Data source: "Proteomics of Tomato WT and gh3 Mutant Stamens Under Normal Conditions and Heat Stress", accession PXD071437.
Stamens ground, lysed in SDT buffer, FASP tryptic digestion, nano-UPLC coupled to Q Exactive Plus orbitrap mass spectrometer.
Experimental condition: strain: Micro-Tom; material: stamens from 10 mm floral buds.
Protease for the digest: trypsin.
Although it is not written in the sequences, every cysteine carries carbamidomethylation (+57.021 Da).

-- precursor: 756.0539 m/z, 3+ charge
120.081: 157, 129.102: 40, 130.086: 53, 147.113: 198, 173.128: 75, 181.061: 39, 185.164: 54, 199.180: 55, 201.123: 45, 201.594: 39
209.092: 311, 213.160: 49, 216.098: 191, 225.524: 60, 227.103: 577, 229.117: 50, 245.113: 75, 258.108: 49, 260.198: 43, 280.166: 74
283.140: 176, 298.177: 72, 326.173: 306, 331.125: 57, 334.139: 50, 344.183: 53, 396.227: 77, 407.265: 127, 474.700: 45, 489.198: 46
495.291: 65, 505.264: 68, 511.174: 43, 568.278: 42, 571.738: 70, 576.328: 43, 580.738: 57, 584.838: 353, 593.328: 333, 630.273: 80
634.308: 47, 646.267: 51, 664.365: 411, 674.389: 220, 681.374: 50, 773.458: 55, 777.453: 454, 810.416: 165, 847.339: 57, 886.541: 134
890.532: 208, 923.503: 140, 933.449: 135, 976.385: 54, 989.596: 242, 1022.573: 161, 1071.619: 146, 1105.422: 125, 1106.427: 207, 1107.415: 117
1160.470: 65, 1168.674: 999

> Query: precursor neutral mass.
A neutral mass of 2265.140 Da follows from (m/z − 1.00728) × 3.

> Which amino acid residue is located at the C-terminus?
Lysine, written K.

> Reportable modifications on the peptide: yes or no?
No, none.

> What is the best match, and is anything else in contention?
SQDSEVGDGTTTVVLLAGEFLK, very strong

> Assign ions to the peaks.
imm F at 120.081, y(1)-H2O+ at 129.102, y(1)-NH3+ at 130.086, y(1)+ at 147.113, b(2)+ at 216.098, int. AGE at 258.108, y(2)+ at 260.198, b(3)+ at 331.125, int. GEF at 334.139, y(3)+ at 407.265, y(5)+ at 593.328, b(6)+ at 646.267, y(6)+ at 664.365, y(7)+ at 777.453, y(8)+ at 890.532, b(10)+ at 976.385, y(9)+ at 989.596, b(12)-H2O+ at 1160.470

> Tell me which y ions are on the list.
y1, y2, y3, y5, y6, y7, y8 and y9.